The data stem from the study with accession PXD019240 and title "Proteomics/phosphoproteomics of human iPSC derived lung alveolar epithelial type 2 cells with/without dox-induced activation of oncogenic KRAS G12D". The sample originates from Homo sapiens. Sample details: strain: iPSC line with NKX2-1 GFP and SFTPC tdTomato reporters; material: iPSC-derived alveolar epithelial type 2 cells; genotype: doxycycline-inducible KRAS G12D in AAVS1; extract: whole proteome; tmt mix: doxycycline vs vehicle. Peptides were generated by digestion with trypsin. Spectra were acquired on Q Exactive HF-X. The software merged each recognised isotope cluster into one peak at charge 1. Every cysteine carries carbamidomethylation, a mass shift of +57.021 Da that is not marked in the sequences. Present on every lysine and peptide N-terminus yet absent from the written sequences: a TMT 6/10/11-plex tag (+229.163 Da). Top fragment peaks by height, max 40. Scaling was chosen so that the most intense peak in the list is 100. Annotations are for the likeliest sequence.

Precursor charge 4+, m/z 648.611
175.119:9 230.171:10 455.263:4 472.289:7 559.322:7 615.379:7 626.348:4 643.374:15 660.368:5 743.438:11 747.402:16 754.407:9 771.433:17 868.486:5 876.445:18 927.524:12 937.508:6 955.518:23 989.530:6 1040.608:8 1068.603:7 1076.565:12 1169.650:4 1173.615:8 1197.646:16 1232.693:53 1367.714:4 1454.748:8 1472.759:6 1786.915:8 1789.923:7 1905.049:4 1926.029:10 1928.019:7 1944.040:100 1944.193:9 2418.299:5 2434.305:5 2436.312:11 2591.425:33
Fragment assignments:
  175.119 y1
  1905.049 y13
  1786.915 b12-H2O
  2591.425 prec
  230.171 tag ion
Leading candidate: QDTITEESEKQGTKPGR
Confidence: about even, 60%
Observed mass: 2590.415 Da